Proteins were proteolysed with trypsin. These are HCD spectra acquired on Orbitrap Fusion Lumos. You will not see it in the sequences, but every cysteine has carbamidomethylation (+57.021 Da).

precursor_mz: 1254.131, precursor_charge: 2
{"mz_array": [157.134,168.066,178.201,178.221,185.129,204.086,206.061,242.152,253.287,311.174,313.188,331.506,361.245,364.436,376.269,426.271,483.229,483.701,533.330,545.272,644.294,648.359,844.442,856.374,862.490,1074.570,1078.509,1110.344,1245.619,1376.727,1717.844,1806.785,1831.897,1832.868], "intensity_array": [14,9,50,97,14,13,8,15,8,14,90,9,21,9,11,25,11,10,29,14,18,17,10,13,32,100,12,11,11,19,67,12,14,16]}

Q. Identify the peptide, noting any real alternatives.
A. AIQLSYNPDESSKPN[Deamidated]TIDTATLK (prob. 98%)

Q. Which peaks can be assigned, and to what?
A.
361.25	y3
533.33	y5
648.36	y6
862.49	y8
1074.57	y10
1376.73	y13
1717.84	y16
1831.90	y17
185.13	b2
313.19	b3
426.27	b4
157.13	a2
1245.62	parent-NH3(2+)
242.15	int IQ
644.29	int PDESSK

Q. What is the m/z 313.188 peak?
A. m/z 313.188 is due to b3, that is, the first 3 residues (AIQ), charge 1+.

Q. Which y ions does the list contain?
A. y3, y5, y6, y8, y10, y13, y16 and y17.

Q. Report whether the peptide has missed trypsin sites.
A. No.